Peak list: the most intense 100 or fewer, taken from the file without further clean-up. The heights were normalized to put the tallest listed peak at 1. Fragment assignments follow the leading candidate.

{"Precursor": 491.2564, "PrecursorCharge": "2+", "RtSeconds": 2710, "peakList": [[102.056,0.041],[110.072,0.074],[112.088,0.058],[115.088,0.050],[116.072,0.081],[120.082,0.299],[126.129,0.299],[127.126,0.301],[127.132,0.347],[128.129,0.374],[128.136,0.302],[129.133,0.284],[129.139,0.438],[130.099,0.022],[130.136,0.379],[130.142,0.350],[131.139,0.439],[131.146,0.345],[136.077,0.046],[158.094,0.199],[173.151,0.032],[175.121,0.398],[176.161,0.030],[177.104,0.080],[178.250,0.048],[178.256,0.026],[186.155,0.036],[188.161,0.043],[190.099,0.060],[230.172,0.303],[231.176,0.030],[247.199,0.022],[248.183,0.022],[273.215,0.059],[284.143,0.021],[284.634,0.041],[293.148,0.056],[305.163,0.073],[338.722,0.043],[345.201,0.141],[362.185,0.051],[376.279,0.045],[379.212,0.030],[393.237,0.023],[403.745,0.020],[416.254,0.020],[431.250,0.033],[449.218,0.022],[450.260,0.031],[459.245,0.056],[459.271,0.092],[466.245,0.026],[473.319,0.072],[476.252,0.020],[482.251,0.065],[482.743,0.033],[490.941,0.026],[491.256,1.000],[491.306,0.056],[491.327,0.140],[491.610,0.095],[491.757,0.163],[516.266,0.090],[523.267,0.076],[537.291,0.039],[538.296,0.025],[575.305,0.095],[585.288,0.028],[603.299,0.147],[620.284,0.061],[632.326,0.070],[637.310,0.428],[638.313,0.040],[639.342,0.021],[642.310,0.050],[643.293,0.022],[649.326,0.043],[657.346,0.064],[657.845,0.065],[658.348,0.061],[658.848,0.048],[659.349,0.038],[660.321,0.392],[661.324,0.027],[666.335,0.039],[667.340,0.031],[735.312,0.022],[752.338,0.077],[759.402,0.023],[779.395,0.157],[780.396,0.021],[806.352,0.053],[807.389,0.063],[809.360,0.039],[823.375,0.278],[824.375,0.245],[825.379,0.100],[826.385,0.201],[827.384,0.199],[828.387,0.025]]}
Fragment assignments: 175.121 y1 +R, 379.212 y3 +GF, 466.245 y4 +S, 523.267 y5 +G, 637.310 y6 +N, 345.201 b1 +(tmt)-D, 459.245 b2 +N, 516.266 b3 +G, 603.299 b4 +S, 660.321 b5 +G, 807.389 b6 +F, 158.094 y1-NH3, 305.163 y2-NH3, 362.185 y3-NH3, 449.218 y4-NH3, 620.284 y6-NH3, 585.288 b4-H2O, 642.310 b5-H2O, 643.293 b5-NH3, 431.250 a2, 575.305 a4, 632.326 a5, 779.395 a6, 482.251 precursor-H2O(2+), 482.743 precursor-NH3(2+), 491.256 precursor(2+), 112.088 imm R-NH3, 120.082 imm F, 230.172 cleaved tag, 126.129 tag reporter, 127.126 tag reporter, 127.132 tag reporter, 128.129 tag reporter, 128.136 tag reporter, 129.133 tag reporter, 129.139 tag reporter, 130.136 tag reporter, 130.142 tag reporter, 131.139 tag reporter, 131.146 tag reporter, 231.176 cleaved tag isotope, 638.313 y6 isotope, 661.324 b5 isotope, 780.396 a6 isotope
Rank 1: (tmt)-DNGSGFR
Reliability: 0.99
Monoisotopic mass: 980.4878 Da; Cleavages seen: 6 of 6; Protein match: Putative anti-sigma regulatory factor, serine/threonine protein kinase (Dhaf_4432, B8FVN5); Location: 90-96

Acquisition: Sample species: Desulfitobacterium hafniense DCB-2. Cleaved with trypsin. Fragmentation: HCD; instrument: Orbitrap Fusion Lumos.